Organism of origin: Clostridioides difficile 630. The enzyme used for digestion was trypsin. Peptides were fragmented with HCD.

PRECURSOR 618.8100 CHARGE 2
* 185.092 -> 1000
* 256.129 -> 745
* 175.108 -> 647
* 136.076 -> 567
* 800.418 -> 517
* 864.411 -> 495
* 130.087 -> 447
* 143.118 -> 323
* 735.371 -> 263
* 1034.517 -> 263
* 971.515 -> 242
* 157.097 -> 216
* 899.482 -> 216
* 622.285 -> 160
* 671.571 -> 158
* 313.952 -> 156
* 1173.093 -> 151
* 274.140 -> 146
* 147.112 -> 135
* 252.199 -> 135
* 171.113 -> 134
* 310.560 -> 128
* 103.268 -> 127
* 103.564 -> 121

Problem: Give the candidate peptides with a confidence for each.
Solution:
  TTAVEIM(+15.99)NDVK (prob. 99%)

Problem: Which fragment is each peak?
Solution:
- 147.112: y1
- 622.285: y5
- 735.371: y6
- 864.411: y7
- 1034.517: y9
- 274.140: b3
- 130.087: y1-NH3
- 800.418: y7-CH4SO
- 899.482: y8-CH4SO
- 185.092: b2-H2O
- 256.129: b3-H2O
- 175.108: a2
- 143.118: AV-CO internal
- 171.113: AV internal

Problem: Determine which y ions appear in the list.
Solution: y1, y5, y6, y7 and y9.

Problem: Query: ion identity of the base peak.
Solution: That's b2-H2O at m/z 185.092, in other words the first 2 residues (TT), charge 1+ after loss of water.